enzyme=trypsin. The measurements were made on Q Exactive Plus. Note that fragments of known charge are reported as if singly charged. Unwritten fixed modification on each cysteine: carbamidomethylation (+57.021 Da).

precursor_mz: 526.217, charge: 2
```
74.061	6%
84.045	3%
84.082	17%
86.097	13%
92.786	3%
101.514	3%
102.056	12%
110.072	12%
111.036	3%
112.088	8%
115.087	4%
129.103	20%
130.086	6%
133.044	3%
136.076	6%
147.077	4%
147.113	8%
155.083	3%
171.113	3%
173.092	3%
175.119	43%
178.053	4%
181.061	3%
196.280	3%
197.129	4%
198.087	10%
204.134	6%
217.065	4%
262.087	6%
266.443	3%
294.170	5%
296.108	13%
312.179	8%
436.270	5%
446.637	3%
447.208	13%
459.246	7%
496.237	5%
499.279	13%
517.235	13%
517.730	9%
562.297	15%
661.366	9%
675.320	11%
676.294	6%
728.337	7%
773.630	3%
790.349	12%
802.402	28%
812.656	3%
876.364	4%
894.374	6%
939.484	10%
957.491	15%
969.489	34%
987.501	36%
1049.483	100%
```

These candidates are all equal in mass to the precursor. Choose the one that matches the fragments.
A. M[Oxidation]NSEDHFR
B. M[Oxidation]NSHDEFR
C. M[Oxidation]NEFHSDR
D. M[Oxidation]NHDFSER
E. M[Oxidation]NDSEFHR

M[Oxidation]NDSEFHR (E).

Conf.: 0.99
Peak assignments: y1 +R = 175.119 | y2 +H = 312.179 | y3 +F = 459.246 | y5 +SE = 675.320 | y6 +D = 790.349 | b2 +M[Oxidation]N = 262.087 | y2-H2O = 294.170 | b2-CH4SO = 198.087 | imm(E-H2O) = 84.045 | imm(E) = 102.056 | imm(H) = 110.072 | imm(R-NH3) = 112.088